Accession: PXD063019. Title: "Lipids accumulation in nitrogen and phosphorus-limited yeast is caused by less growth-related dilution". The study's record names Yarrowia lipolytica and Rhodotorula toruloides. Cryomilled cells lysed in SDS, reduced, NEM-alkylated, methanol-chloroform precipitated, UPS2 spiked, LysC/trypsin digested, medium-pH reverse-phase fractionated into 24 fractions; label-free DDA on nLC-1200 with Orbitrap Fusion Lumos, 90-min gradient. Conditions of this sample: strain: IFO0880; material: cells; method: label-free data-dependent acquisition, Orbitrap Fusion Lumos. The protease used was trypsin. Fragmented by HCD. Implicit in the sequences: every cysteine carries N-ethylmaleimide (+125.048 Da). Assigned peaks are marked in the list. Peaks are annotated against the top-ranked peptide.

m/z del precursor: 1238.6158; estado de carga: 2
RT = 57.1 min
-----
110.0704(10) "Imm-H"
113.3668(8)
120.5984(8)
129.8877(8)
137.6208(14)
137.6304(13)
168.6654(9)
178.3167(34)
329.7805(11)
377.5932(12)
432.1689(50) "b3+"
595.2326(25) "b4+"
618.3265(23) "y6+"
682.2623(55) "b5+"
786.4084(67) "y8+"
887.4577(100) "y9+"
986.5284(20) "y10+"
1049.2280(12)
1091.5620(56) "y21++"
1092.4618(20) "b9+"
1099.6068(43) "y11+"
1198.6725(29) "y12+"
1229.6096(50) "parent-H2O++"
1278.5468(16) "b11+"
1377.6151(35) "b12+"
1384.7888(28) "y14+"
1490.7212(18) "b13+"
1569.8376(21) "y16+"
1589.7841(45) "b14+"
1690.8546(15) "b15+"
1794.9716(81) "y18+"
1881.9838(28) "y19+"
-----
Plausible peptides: {"YMHYSPQNASVVLVTPAPGTSTR": 0.99}
Mods: none
Mass error: -1.9 ppm
Share of listed intensity explained: 87%
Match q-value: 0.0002
Measured neutral mass: 2475.217 Da
Residues the ladder does not order: Y1-M2, P6-Q7, N8-A9, S10-V11, P16-A17, P18-R23